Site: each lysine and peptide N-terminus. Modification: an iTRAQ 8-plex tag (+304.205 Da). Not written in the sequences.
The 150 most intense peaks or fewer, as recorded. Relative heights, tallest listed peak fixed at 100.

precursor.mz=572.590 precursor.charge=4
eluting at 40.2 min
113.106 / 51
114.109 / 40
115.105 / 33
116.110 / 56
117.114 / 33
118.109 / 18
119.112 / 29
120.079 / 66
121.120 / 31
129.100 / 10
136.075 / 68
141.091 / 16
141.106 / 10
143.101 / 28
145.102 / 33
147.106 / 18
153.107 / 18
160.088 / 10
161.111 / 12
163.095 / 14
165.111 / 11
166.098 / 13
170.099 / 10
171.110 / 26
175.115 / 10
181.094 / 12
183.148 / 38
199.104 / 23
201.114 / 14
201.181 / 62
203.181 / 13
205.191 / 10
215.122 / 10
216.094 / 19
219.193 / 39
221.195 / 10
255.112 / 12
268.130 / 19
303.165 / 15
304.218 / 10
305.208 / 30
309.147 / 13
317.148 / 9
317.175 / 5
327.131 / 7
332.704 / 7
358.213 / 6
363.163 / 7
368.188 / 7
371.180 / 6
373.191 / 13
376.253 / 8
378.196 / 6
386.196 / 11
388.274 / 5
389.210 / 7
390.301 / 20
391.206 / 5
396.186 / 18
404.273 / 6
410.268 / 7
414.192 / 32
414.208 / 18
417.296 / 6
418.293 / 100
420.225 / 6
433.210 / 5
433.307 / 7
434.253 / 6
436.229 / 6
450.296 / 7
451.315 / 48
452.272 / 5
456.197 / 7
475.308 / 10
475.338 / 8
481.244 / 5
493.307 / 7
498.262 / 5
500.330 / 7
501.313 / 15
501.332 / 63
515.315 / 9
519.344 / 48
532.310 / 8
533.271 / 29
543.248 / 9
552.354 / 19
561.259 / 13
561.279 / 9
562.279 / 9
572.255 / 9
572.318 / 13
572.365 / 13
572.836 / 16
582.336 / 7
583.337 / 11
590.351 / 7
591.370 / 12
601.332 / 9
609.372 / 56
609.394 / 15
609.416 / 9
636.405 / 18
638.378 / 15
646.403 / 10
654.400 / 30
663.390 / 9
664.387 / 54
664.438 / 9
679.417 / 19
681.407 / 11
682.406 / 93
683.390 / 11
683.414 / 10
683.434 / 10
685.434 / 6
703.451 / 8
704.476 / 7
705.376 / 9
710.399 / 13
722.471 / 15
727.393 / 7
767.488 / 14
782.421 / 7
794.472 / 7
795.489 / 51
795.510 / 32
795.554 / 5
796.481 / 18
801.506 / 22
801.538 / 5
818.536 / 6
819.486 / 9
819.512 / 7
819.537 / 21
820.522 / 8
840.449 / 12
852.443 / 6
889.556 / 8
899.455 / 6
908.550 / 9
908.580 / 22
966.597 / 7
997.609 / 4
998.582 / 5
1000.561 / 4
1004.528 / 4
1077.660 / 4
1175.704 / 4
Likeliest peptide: ITYIIPTSQFPLGTK
Confidence: 99%
Molecular formula: C94[13C]14H175N23[15N]2O28; Calculated mass: 2286.3449 Da; Matched intensity: 40%; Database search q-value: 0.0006; From protein: Uncharacterized protein (TEU_04040, A0A097QSX9); Position in protein: 209-223; Measured neutral mass: 2286.331 Da; Residues whose order the peaks leave open: P6-Q9, G13-T14
Peak identities: 113.106: tag reporter, 114.109: tag reporter, 115.105: tag reporter, 116.110: tag reporter, 117.114: tag reporter, 118.109: tag reporter, 119.112: tag reporter, 121.120: tag reporter, 136.075: imm. Y, 317.148: int(TSQ), 358.213: int(FPL), 390.301: a1, 410.268: y5(2+), 418.293: b1, 433.307: y1-H2O, 451.315: y1, 501.332: b2-H2O, 519.344: b2, 582.336: y8-H2O(2+), 591.370: y3-H2O, 609.394: y3, 664.387: b3-H2O, 682.406: b3, 683.414: b3 iso1, 722.471: y4, 794.472: y12-H2O(2+), 795.489: b4, 801.506: y5-H2O, 819.537: y5, 908.580: b5, 966.597: y6, 1175.704: b8-H2O

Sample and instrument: Species sampled: Thermococcus eurythermalis. Recorded for this sample: strain: A501; material: cells; medium: Thermococcales rich medium; genome: CP008887-CP008888. Digest: trypsin. The data come from TripleTOF 5600.